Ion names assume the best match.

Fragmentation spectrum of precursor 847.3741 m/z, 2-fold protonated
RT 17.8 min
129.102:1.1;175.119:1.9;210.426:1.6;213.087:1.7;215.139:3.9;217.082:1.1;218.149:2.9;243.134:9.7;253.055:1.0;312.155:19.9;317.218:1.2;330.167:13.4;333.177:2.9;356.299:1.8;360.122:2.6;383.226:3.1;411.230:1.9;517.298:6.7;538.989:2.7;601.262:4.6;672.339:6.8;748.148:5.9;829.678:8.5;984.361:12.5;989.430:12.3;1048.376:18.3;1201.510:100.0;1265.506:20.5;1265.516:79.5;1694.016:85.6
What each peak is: 1201.510 = y11-CH4SO, 1265.516 = y11, 312.155 = b3-H2O, 330.167 = b3, 989.430 = y9-CH4SO, 243.134 = b2, 517.298 = y5, 215.139 = a2, 218.149 = y2, 333.177 = y3, 360.122 = int PDM[+15.9949], 129.102 = y1-H2O
Peptide call: LESVPDM[+15.9949]NC[+57.0215]DALDAK
Probability correct: 0.90
Also possible: nothing close
Modifications: oxidation on M7 and carbamidomethylation on C9
Elemental formula: C68H112N18O28S2
Theoretical neutral mass: 1692.7335 Da
Intensity explained: 58%
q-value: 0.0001
Protein: Long-chain-fatty-acid--CoA ligase (CHLRE_13g566650v5, A0A2K3CZB0)
Residues: 453-467

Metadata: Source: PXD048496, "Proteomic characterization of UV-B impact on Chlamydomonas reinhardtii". Organism(s): Chlamydomonas reinhardtii. Sample details: material: cells, membrane-enriched pellet; treatment: UV-B; time: 16 h; medium: High Salt Medium. Peptides were produced with trypsin as the protease. These spectra were measured on Q Exactive HF.